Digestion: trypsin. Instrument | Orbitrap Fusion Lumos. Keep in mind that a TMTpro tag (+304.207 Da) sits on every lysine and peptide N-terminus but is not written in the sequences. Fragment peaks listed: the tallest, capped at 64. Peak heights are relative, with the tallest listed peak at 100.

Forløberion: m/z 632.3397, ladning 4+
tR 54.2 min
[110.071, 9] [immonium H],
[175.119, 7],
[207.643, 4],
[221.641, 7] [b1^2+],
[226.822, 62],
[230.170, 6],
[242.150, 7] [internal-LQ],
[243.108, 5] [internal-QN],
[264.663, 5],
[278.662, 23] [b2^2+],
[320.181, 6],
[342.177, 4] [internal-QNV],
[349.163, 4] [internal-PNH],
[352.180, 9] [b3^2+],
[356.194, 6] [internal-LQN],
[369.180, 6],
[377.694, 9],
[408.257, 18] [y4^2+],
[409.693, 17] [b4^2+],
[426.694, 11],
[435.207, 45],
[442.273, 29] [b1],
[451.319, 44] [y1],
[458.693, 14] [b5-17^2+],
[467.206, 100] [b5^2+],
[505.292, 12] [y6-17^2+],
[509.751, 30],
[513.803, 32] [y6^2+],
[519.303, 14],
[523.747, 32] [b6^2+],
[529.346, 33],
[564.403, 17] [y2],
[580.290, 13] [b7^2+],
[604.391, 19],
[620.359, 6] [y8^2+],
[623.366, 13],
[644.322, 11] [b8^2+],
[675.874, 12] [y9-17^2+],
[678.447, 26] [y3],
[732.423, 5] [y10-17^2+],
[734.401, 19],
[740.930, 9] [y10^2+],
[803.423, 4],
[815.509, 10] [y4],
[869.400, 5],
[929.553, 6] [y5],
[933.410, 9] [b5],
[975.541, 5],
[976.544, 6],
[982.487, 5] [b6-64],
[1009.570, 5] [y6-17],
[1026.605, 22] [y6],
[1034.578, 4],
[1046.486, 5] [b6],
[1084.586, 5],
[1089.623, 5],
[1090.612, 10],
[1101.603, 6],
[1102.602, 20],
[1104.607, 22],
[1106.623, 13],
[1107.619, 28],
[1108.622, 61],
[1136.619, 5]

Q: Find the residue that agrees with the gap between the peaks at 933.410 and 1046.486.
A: A residue mass of 113.084, that of leucine or isoleucine (L/I), matches the observed gap of 113.076.

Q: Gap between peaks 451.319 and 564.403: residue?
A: Taking the difference yields 113.084, in agreement with leucine or isoleucine (L/I), residue mass 113.084.

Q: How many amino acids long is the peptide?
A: It contains 16 residues.

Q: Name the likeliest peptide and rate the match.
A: HNM(+15.99)DDILQNVPNHNIK 0.99

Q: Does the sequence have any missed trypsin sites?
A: There are none.